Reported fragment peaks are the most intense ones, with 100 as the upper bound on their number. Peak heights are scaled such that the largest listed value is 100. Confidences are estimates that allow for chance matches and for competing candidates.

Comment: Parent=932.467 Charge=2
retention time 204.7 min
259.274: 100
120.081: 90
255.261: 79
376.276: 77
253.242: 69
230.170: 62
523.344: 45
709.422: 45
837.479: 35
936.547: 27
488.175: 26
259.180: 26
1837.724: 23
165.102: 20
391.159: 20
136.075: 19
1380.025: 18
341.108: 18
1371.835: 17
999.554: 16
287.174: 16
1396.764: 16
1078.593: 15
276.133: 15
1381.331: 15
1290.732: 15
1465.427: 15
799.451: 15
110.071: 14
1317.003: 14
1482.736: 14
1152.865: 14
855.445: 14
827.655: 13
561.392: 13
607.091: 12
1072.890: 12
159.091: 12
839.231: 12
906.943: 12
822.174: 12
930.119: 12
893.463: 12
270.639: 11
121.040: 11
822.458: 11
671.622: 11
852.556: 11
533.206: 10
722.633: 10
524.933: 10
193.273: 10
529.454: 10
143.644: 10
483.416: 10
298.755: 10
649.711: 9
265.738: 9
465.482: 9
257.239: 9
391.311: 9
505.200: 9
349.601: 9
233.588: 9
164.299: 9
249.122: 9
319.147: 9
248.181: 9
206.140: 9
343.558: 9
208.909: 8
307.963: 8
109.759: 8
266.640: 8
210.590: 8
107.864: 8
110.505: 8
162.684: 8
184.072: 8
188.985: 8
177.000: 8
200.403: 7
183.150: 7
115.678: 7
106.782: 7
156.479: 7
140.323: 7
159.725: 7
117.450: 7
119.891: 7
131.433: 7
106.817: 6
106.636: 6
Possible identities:
#1 FQDNFEFVQWFK[+229.1629]	near certain, 99%
Share of listed intensity explained: 29%
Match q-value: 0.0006
Order not shown by the fragments: F1-Q2, F5-F7
Labelled peaks: {"376.276": "y1 +K[+229.1629]", "523.344": "y2 +F", "709.422": "y3 +W", "837.479": "y4 +Q", "936.547": "y5 +V", "276.133": "b2 +FQ", "391.159": "b3 +D", "505.200": "b4 +N", "488.175": "b4-NH3", "120.081": "imm(F)", "159.091": "imm(W)", "230.170": "tag ion"}

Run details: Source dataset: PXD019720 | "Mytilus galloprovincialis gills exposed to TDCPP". The sample comes from Mytilus galloprovincialis. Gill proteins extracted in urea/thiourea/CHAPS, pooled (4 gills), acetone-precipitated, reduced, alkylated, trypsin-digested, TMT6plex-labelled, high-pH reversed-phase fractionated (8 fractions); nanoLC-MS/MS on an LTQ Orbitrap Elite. Digestion of the proteins employed trypsin. These spectra were measured on LTQ Orbitrap Elite.